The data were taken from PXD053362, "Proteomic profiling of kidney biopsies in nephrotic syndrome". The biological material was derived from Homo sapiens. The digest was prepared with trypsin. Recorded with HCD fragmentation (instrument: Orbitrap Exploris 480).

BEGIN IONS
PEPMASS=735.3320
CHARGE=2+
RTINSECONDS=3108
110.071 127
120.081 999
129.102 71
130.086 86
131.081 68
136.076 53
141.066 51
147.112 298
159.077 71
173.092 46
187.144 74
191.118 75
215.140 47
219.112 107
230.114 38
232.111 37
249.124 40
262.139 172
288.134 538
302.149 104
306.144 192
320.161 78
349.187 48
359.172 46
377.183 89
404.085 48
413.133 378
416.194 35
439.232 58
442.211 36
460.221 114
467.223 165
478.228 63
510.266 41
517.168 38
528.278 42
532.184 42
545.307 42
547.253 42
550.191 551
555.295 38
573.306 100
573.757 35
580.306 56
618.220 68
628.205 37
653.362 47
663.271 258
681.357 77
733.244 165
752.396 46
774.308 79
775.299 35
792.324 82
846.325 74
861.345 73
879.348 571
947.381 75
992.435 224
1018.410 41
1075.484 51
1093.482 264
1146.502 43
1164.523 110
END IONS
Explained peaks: [(110.071, "Imm-H"), (120.081, "Imm-F"), (129.102, "y1-H2O+"), (130.086, "y1-NH3+"), (131.081, "a2+"), (141.066, "b2-H2O+"), (147.112, "y1+"), (159.077, "b2+"), (173.092, "int. AT"), (187.144, "int. TL-CO"), (191.118, "int. FA-CO"), (215.140, "int. TL"), (219.112, "int. FA"), (249.124, "int. TF"), (262.139, "y2+"), (288.134, "b3-H2O+"), (302.149, "int. TFA-H2O"), (306.144, "b3+"), (320.161, "int. TFA"), (349.187, "a4+"), (359.172, "b4-H2O+"), (377.183, "b4+"), (404.085, "int. HC(triox)D"), (413.133, "y3+"), (460.221, "b5-H2O+"), (467.223, "int. SELH"), (478.228, "b5+"), (517.168, "int. LHC(triox)D"), (532.184, "y4-H2O+"), (550.191, "y4+"), (573.306, "b6-H2O+"), (573.757, "y10-H2O++"), (663.271, "y5+"), (774.308, "y6-H2O+"), (775.299, "y6-NH3+"), (792.324, "y6+"), (861.345, "y7-H2O+"), (879.348, "y7+"), (992.435, "y8+"), (1093.482, "y9+"), (1146.502, "y10-H2O+"), (1164.523, "y10+")]
Proposed peptide: GTFATLSELHC(triox)DK
Confidence: 0.90
Alternative assignments: none
Mods: trioxidation on C11; Elemental formula: C61H96N16O24S; Monoisotopic mass: 1468.6504 Da; Explained intensity: 85%; Bonds covered: 11 of 12; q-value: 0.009; Protein match: Hemoglobin subunit beta (HBB, P68871); Location: 84-96; Species: Homo sapiens; Precursor neutral mass: 1468.649 Da